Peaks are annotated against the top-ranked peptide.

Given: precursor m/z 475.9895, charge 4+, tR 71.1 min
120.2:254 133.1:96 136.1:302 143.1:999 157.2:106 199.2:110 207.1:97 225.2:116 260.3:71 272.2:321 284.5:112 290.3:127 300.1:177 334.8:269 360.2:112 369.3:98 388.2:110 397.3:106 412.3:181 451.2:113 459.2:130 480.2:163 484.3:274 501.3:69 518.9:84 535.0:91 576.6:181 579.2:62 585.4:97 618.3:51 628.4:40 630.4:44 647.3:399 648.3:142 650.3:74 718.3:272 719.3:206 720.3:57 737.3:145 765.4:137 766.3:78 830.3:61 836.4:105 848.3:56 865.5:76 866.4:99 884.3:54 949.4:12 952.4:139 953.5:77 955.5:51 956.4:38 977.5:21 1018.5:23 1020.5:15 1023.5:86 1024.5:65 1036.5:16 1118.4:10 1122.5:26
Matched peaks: 260.3: y2 +IK, 397.3: y3 +H, 484.3: y4 +S, 647.3: y5 +Y, 718.3: y6 +A, 865.5: y7 +F, 952.4: y8 +S, 1023.5: y9 +A, 1122.5: y10 +V, 866.4: y15^2, 300.1: b2 +(+57.02)-IE, 949.4: b8, 1036.5: b9 +S, 518.9: b9^2, 848.3: y7-NH3, 1018.5: b9-H2O, 143.1: a1, 272.2: a2, 199.2: y3^2 or b3^2, 136.1: immonium Y, 648.3: y5 iso1, 953.5: y8 iso1, 1024.5: y9 iso1
Candidates, best first: {"(+57.02)-IEPNMHVASFAYSHIK": 0.55, "IE(+57.02)PNMHVASFAYSHIK": 0.10}
The peaks do not settle the modification site.
Observed mass: 1899.929 Da

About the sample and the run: Derived from Danio rerio. The sample: material: extracellular vesicles. Digestion of the proteins employed trypsin. Fragmentation: HCD; instrument: LTQ Orbitrap. Fragment masses are of low resolution, good to about 0.5 m/z.